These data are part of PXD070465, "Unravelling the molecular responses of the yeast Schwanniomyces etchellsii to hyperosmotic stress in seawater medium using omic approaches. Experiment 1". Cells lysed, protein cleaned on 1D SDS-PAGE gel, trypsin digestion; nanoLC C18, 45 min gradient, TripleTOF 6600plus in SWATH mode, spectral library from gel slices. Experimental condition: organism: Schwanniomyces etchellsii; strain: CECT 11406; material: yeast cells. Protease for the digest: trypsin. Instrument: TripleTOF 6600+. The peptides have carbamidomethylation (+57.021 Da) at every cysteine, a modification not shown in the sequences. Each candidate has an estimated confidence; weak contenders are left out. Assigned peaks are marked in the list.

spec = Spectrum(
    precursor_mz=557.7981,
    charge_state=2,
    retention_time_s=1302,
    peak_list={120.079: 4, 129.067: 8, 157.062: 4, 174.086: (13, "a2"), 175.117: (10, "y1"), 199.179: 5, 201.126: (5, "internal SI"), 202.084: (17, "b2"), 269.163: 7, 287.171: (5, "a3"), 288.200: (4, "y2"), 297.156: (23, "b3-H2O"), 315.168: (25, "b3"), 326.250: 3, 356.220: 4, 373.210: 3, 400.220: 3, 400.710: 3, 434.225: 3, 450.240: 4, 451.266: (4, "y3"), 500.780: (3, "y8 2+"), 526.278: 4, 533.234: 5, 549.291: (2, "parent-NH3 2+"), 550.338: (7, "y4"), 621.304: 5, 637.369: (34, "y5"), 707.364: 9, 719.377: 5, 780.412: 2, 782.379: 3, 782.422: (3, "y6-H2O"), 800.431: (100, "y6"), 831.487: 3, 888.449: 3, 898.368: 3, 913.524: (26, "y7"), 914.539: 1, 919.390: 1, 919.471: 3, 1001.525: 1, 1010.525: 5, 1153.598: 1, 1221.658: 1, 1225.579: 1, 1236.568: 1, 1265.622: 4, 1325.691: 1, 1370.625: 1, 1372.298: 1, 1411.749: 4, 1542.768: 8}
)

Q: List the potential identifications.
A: NSIYSVYLR, 99%